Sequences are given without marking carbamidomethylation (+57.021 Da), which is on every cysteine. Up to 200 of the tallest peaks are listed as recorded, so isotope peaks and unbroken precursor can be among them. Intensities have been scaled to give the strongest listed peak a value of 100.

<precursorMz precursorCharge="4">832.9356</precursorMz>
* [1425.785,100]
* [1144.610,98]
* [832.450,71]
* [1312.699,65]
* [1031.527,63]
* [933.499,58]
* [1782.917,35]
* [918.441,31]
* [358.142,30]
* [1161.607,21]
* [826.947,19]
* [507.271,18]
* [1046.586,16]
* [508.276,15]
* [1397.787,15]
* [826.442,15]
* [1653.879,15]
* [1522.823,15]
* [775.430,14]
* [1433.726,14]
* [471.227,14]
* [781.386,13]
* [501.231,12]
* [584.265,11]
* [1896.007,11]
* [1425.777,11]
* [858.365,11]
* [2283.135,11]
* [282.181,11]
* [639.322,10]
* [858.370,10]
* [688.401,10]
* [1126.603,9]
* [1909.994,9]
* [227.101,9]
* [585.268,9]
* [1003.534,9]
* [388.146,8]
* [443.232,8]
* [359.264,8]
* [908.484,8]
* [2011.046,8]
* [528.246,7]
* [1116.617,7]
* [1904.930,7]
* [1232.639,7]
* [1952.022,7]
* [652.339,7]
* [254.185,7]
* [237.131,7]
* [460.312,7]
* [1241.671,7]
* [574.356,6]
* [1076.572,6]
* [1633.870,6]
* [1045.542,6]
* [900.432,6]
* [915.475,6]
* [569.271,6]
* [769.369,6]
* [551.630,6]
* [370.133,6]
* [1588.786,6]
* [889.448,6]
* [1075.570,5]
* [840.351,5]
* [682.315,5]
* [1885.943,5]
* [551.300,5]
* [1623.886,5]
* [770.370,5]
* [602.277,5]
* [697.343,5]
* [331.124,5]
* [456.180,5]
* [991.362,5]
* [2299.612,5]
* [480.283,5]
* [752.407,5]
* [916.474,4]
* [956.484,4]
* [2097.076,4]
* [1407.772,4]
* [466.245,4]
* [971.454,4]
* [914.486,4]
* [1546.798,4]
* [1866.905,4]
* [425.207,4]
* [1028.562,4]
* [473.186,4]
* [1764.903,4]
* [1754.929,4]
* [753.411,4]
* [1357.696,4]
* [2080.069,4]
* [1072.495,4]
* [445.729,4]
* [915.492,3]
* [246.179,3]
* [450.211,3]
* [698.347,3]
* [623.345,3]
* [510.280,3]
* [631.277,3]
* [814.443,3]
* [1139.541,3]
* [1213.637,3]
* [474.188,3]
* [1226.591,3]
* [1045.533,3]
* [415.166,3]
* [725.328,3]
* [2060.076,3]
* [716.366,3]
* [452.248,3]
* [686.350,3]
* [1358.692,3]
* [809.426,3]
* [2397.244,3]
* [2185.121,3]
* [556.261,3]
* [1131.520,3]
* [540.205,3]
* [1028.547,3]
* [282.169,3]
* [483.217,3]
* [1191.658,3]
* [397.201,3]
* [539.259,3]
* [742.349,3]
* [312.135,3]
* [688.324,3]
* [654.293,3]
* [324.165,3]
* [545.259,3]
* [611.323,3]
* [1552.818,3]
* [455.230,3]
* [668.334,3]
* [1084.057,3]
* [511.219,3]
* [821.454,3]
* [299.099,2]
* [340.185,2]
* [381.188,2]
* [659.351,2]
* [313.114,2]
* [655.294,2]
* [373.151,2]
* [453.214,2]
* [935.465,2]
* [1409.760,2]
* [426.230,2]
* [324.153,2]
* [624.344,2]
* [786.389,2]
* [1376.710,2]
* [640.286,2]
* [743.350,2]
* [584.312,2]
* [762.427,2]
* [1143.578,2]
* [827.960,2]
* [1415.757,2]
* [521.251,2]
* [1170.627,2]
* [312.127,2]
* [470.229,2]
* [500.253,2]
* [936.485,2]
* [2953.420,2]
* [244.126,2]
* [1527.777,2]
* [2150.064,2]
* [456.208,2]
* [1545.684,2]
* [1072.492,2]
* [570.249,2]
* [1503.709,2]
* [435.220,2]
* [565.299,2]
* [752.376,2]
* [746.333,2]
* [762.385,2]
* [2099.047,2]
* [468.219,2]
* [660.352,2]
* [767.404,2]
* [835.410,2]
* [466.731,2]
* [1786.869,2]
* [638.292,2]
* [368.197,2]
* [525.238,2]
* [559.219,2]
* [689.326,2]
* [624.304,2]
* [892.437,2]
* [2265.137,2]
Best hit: VHSGSALEHLIPAIPEMIGGSADLTGSNNTLVK (prob. 0.99)
Theoretical neutral mass: 3327.7133 Da
Error: +0.0 ppm
Cleavages seen: 28 of 32
Source protein: Transketolase (CCNA_03735, A0A0H3CFS6)
Protein's organism: Caulobacter vibrioides
Measured neutral mass: 3327.713 Da
Residues the ladder does not order: V1-H2, G20-S21, T25-G26, V32-K33
Marked peaks: {"246.179": "y2", "359.264": "y3", "460.312": "y4", "574.356": "y5", "688.401": "y6", "775.430": "y7", "933.499": "y9", "1046.586": "y10", "1161.607": "y11", "1232.639": "y12", "1376.710": "y14", "1433.726": "y15", "1546.798": "y16", "2185.121": "y22", "237.131": "b2", "324.165": "b3", "381.188": "b4", "468.219": "b5", "539.259": "b6", "652.339": "b7", "781.386": "b8", "918.441": "b9", "1031.527": "b10", "1144.610": "b11", "1241.671": "b12", "1312.699": "b13", "1425.785": "b14", "1522.823": "b15", "826.442": "b16++", "551.300": "b16+++", "1782.917": "b17", "1896.007": "b18", "2097.076": "b21", "2283.135": "b23", "814.443": "y8-H2O", "915.475": "y9-H2O", "1028.562": "y10-H2O", "1885.943": "y19-H2O", "1084.057": "y22-H2O++", "450.211": "b5-H2O", "521.251": "b6-H2O", "900.432": "b9-H2O", "1126.603": "b11-H2O", "1407.772": "b14-H2O", "1633.870": "b16-H2O", "1764.903": "b17-H2O", "1075.570": "b22-H2O++", "2265.137": "b23-H2O", "2953.420": "b30-NH3", "624.344": "a7", "1003.534": "a10", "1116.617": "a11", "1397.787": "a14", "1754.929": "a17", "227.101": "int PE", "282.181": "int IPA", "331.124": "int GSAD", "340.185": "int IPE", "358.142": "int PEM", "471.227": "int IPEM", "508.276": "int PAIPE", "528.246": "int PEMIG", "585.268": "int PEMIGG", "551.630": "b16+++ M+1", "826.947": "b16++ M+1", "916.474": "y9-H2O M+1"}

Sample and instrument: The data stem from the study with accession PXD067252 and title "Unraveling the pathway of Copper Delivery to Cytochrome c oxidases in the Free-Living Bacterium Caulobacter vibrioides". Sample from Caulobacter vibrioides NA1000. Conditions of this sample: strain: NA1000; material: whole cells. Enzymatic digestion was performed using trypsin. Instrument of acquisition: timsTOF Pro.